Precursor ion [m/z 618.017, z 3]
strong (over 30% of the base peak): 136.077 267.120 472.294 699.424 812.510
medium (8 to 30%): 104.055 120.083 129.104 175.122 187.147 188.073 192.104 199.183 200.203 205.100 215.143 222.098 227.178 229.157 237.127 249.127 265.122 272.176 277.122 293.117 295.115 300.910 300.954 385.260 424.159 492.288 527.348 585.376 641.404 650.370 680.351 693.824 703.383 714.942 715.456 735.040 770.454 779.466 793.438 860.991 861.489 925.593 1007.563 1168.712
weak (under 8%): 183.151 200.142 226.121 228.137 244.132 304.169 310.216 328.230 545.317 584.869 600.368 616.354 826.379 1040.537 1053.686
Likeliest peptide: MYEFLDKLINISLPR (confident, 99%)
Chemical formula: C86H138N20O23S; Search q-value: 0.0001; Protein: Large ribosomal subunit protein uL5 (rplE, A0AB35G0G1); Location: 97-111; Protein's organism: Leuconostoc gelidum; Precursor neutral mass: 1851.029 Da
Peak assignments: [(175.122, "y1"), (272.176, "y2"), (385.260, "y3"), (472.294, "y4"), (585.376, "y5"), (699.424, "y6"), (812.510, "y7"), (925.593, "y8"), (1053.686, "y9"), (527.348, "y9++"), (1168.712, "y10"), (584.869, "y10++"), (641.404, "y11++"), (714.942, "y12++"), (779.466, "y13++"), (860.991, "y14++"), (295.115, "b2"), (424.159, "b3"), (1040.537, "b8"), (228.137, "y4-NH3++"), (770.454, "y13-H2O++"), (267.120, "a2"), (199.183, "internal-LI-CO"), (227.178, "internal-LI"), (244.132, "internal-DK"), (249.127, "internal-EF-CO"), (265.122, "internal-YE-CO"), (277.122, "internal-EF"), (293.117, "internal-YE"), (104.055, "Imm-M"), (120.083, "Imm-F"), (136.077, "Imm-Y"), (861.489, "y14++ M+1")]

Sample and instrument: Recorded for this sample: material: bacterial cells; medium: meat simulation medium; time: exponential growth phase. The digest was prepared with trypsin. Tandem mass spectra were obtained on Q Exactive HF-X by means of HCD fragmentation.